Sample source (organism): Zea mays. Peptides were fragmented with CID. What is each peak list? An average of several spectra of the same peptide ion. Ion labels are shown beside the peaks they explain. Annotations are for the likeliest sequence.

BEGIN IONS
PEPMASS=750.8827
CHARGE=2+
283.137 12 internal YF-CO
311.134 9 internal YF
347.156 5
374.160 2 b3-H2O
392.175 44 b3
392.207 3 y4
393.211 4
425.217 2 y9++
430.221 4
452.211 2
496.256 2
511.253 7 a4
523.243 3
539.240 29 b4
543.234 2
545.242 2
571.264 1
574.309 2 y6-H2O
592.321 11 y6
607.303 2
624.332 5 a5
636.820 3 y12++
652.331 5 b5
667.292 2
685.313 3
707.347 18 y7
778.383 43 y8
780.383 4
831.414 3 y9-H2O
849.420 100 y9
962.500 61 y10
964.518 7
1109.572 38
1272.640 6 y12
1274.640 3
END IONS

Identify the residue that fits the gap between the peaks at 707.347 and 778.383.
The match is alanine (A): gap 71.036, residue mass 71.037.

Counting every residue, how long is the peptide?
14 residues.

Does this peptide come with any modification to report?
Negative.

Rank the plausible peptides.
DIYFIAADSLSSAK [99%]

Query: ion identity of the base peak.
The peak at m/z 849.420 is y9: the last 9 residues (AADSLSSAK), charge 1+.

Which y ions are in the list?
y4, y6, y7, y8, y9, y10 and y12.